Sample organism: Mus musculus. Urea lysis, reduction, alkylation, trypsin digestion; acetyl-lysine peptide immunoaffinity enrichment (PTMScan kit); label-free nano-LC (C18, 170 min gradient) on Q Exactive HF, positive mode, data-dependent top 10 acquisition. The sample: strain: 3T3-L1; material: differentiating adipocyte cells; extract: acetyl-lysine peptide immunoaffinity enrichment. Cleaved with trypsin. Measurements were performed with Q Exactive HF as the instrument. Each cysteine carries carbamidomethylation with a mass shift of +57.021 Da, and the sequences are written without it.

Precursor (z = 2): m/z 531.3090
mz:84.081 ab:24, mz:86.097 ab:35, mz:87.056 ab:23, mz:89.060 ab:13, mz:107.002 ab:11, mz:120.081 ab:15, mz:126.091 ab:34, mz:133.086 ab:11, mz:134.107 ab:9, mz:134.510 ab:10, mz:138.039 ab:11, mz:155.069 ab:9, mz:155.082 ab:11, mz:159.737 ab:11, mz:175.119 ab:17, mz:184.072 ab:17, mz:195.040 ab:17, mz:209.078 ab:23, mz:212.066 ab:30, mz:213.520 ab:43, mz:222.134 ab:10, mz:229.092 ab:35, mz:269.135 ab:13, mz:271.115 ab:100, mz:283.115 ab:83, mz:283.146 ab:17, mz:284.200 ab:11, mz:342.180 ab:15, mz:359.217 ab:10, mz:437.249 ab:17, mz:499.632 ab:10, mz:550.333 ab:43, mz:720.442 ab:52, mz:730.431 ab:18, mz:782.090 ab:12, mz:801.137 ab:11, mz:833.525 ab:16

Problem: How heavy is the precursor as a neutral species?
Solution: 1060.603 Da = 2 × (m/z − 1.00728).

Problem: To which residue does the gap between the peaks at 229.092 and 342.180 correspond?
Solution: That is a gap of 113.088, so it matches leucine or isoleucine (L/I) (residue mass 113.084).

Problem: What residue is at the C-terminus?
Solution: Residue: arginine (R).

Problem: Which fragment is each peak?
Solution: 86.097 L/I immonium; 87.056 a1+; 126.091 K(ac)-NH3 immonium; 175.119 y1+; 212.066 b2-NH3+; 229.092 b2+; 342.180 b3+; 437.249 y3+; 550.333 y4+; 720.442 y5+; 833.525 y6+

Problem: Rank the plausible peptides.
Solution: NNIK[Acetyl]LYVR
Reliability: 99%

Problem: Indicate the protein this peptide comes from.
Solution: Heat shock protein HSP 90-alpha (Hsp90aa1, P07901), residues 360 to 367 (not unique: other genes encoding it, 2).